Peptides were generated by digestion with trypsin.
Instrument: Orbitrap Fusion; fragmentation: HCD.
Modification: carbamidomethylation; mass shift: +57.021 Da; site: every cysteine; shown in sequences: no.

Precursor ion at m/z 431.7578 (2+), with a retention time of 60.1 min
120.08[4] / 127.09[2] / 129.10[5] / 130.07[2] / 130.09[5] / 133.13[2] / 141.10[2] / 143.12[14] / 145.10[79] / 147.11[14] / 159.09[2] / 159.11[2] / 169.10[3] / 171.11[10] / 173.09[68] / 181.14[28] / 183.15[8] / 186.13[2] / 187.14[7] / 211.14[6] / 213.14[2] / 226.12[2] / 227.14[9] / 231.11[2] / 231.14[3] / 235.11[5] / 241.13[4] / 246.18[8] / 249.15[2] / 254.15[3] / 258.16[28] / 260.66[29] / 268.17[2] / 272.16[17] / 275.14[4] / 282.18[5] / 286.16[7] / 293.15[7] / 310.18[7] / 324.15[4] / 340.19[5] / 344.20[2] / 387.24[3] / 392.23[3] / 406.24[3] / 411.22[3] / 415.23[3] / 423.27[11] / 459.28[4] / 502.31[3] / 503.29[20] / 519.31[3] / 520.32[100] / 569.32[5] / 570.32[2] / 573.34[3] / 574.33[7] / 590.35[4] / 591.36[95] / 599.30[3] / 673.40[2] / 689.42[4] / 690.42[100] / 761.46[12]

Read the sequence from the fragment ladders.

Since the precursor at m/z 431.7578 has charge 2+, its neutral mass is 861.501 Da.

For the y series, read from the C-terminus and start from water plus a proton (19.018):
y1 181.14: +162.12 = R(+6.02)
y2 310.18: +129.04 = E
y3 423.27: +113.09 = L/I
y4 520.32: +97.05 = P
y5 591.36: +71.04 = A
y6 690.42: +99.06 = V
y7 761.46: +71.04 = A
Subtract the last y ion from the whole peptide (MH+): 101.05 = T

b series from the N-terminal end, starting value H+ (1.007):
b2 173.09: +172.08 = perhaps A + T (order unknown)
b3 272.16: +99.07 = V

Spectrum assigned to TAVAPIER(+6.02) (calc. 861.502 Da). The mass differences alone cannot distinguish L from I.

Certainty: 0.99
Annotation:
520.32	y4
690.42	y6
591.36	y5
145.10	a2
173.09	b2
260.66	y4 2+
181.14	y1
503.29	y4-NH3
272.16	b3
143.12	int. AV-CO
761.46	y7
423.27	y3
171.11	int. AV
183.15	int. PI-CO
310.18	y2
574.33	y5-NH3
293.15	y2-NH3
211.14	int. PI
282.18	int. API
340.19	int. PIE
254.15	b3-H2O
573.34	y5-H2O
169.10	int. AP
502.31	y4-H2O
406.24	y3-NH3
411.22	int. APIE
268.17	int. VAP
673.40	y6-NH3
141.10	int. AP-CO